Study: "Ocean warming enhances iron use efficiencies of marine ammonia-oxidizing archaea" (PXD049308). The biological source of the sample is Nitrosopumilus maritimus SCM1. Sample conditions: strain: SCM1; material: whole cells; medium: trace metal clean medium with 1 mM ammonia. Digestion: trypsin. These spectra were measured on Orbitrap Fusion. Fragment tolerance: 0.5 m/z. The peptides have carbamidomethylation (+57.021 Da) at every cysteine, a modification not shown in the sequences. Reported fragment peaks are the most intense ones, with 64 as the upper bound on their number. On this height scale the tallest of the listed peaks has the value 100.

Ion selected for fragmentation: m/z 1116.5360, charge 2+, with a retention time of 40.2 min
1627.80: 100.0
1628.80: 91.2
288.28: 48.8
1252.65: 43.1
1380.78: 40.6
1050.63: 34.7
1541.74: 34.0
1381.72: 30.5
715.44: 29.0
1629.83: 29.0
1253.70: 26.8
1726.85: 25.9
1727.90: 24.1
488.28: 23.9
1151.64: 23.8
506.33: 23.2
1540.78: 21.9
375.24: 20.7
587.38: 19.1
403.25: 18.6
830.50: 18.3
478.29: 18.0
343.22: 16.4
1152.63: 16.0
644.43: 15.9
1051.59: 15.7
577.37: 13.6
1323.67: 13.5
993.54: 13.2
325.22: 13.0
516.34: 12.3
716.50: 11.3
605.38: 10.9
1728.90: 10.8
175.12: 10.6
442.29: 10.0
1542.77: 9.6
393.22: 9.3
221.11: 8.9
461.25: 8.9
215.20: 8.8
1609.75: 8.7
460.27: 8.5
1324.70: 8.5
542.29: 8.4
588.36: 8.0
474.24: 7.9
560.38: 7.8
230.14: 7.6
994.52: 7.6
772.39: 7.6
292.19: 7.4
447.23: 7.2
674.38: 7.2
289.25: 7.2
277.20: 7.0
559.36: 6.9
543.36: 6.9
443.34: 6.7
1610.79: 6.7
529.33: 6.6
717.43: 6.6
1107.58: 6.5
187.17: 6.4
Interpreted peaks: y1 +R = 175.12; y2 +L = 288.28; y3 +D = 403.25; y4 +I = 516.34; y5 +Q = 644.43; y6 +A = 715.44; y7 +D = 830.50; y8 +Y = 993.54; y9 +G = 1050.63; y10 +T = 1151.64; y11 +T = 1252.65; y12 +A = 1323.67; y13 +G = 1380.78; y14 +C = 1540.78; y15 +S = 1627.80; y16 +V = 1726.85; b2 +YG = 221.11; b3 +A = 292.19; b4 +T = 393.22; b5 +L = 506.33; b6 +V = 605.38; y15-18 = 1609.75; b4-18 = 375.24; b5-18 = 488.28; b6-18 = 587.38; b7-18 = 674.38; a5 = 478.29; a6 = 577.37; p-18^2 = 1107.58; b6-18 13C = 588.36; y6 13C = 716.50; y8 13C = 994.52; y9 13C = 1051.59; y10 13C = 1152.63; y11 13C = 1253.70; y12 13C = 1324.70; y13 13C = 1381.72; y15 13C = 1628.80; y16 13C = 1727.90
Match: YGATLVSCGATTGYDAQIDLR
Estimated probability: 0.99
Lower-ranked matches: none found
PTMs: only the fixed ones
Monoisotopic mass: 2231.0528 Da
Matched intensity: 78%
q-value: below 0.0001
Protein's organism: Nitrosopumilus maritimus
Observed mass: 2231.057 Da
Order not fixed by the main ion series: Y1-G2